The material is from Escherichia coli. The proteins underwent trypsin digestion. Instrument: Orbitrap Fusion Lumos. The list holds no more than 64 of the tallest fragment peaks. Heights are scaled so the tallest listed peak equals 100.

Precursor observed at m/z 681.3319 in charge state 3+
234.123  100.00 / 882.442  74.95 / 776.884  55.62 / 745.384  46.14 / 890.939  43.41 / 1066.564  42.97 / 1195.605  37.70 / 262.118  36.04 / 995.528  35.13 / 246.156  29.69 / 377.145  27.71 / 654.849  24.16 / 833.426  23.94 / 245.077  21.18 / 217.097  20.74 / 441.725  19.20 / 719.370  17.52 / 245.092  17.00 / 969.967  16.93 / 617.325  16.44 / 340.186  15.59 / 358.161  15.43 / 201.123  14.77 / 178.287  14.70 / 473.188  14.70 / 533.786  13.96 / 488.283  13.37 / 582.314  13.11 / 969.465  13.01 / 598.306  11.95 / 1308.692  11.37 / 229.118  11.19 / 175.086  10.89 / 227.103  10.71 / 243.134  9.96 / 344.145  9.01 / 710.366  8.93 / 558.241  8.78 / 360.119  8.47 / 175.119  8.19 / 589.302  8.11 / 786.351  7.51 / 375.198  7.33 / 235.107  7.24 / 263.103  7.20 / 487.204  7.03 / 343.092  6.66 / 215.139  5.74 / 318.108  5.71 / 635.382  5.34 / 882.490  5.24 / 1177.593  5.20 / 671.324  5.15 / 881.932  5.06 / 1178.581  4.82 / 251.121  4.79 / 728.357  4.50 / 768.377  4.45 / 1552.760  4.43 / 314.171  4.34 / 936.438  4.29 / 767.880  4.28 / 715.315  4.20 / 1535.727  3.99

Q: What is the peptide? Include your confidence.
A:
1. NFDIDELEALHQELEAR (high)

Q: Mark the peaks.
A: 175.119 (y1), 246.156 (y2), 375.198 (y3), 488.283 (y4), 617.325 (y5), 745.384 (y6), 882.442 (y7), 441.725 (y7²⁺), 995.528 (y8), 1066.564 (y9), 533.786 (y9²⁺), 1195.605 (y10), 598.306 (y10²⁺), 1308.692 (y11), 654.849 (y11²⁺), 719.370 (y12²⁺), 1552.760 (y13), 776.884 (y13²⁺), 833.426 (y14²⁺), 890.939 (y15²⁺), 262.118 (b2), 377.145 (b3), 728.357 (y6-NH3), 1177.593 (y10-H2O), 1178.581 (y10-NH3), 589.302 (y10-H2O²⁺), 710.366 (y12-H2O²⁺), 1535.727 (y13-NH3), 767.880 (y13-H2O²⁺), 768.377 (y13-NH3²⁺), 881.932 (y15-H2O²⁺), 245.092 (b2-NH3), 360.119 (b3-NH3), 234.123 (a2), 201.123 (internal-DI-CO), 215.139 (internal-EL-CO), 229.118 (internal-DI), 235.107 (internal-FD-CO), 243.134 (internal-EL), 245.077 (internal-DE), 263.103 (internal-FD), 314.171 (internal-LEA), 344.145 (internal-DID), 358.161 (internal-IDE), 473.188 (internal-DIDE), 487.204 (internal-DELE)

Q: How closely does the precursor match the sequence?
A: Since the calculated m/z is 681.3324, the error works out to -0.7 ppm.

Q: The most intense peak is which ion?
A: At m/z 234.123 the ion is a2, which denotes the first 2 residues (NF), charge 1+, minus CO.